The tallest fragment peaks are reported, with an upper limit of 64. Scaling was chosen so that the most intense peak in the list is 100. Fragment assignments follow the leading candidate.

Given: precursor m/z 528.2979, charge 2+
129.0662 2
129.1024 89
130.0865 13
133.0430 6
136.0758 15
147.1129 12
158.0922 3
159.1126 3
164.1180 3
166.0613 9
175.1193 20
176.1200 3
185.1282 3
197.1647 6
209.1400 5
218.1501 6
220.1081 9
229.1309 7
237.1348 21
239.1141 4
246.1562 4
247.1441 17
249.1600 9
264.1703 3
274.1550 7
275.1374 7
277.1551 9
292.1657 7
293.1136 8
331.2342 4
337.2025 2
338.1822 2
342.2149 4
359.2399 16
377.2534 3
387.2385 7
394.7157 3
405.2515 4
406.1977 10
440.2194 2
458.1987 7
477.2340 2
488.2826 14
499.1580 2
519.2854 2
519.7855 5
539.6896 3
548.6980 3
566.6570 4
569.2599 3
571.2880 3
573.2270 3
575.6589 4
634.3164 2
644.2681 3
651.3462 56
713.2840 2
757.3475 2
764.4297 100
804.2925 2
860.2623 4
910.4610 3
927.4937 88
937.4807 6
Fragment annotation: 175.1193 (y1); 246.1562 (y2); 359.2399 (y3); 488.2826 (y4); 651.3462 (y5); 764.4297 (y6); 927.4937 (y7); 292.1657 (b2); 405.2515 (b3); 158.0922 (y1-NH3); 229.1309 (y2-NH3); 342.2149 (y3-NH3); 634.3164 (y5-NH3); 910.4610 (y7-NH3); 274.1550 (b2-H2O); 275.1374 (b2-NH3); 387.2385 (b3-H2O); 264.1703 (a2); 377.2534 (a3); 519.7855 (precursor-NH3²⁺); 185.1282 (int. IA); 249.1600 (int. YL-CO); 277.1551 (int. YL); 293.1136 (int. YE); 406.1977 (int. LYE); 440.2194 (int. YLY); 477.2340 (int. YEIA); 519.2854 (int. LYEI); 569.2599 (int. YLYE); 136.0758 (imm Y)
Rank 1: KYLYEIAR
Confidence in the match: secure
Next best: none found
Chemical formula: C50H78N12O13 | Theoretical neutral mass: 1054.5811 Da | Precursor error: +0.1 ppm | Cleavages seen: 7 of 7 | Order taken from the database: none

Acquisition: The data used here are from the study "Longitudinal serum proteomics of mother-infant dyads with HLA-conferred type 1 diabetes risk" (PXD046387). The sample analysed here came from Homo sapiens. Cleavage enzyme: trypsin. Instrument: Q Exactive HF (fragmentation by HCD).